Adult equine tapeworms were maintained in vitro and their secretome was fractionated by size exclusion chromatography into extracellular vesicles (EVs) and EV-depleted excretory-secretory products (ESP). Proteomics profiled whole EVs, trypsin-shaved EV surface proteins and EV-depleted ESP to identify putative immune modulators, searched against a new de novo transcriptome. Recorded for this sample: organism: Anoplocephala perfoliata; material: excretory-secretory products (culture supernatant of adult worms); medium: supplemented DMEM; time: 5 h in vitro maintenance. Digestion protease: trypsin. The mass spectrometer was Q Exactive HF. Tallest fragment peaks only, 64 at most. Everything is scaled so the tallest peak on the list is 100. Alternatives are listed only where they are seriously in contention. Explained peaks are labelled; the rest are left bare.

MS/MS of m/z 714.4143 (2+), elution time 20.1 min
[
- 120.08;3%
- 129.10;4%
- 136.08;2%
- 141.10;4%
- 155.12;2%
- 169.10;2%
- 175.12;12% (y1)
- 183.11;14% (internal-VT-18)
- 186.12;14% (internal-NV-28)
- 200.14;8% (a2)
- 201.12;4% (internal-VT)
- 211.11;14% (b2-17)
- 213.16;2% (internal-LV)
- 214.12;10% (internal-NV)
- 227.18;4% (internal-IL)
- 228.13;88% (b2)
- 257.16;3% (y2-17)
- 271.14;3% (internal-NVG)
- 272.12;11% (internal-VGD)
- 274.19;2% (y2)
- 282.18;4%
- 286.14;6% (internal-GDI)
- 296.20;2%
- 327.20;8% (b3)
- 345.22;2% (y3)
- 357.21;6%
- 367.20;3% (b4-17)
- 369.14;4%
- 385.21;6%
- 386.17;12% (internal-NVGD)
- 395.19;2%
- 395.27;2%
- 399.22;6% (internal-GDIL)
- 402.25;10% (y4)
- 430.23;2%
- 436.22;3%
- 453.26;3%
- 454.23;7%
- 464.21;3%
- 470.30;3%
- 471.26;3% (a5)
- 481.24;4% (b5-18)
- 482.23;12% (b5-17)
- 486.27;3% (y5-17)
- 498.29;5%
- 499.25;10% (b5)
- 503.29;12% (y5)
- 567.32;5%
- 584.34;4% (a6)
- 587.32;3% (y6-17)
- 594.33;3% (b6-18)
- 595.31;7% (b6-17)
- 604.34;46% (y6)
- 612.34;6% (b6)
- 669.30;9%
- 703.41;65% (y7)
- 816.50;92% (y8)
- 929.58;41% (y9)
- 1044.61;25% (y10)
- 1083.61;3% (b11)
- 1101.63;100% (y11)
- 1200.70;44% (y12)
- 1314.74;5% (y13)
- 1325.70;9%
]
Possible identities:
1. INVGDILVTTGAVR [99%]
Mods: none
Intensity explained: 89%
Backbone bonds with an ion: 13 of 13
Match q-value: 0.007
Observed mass: 1426.814 Da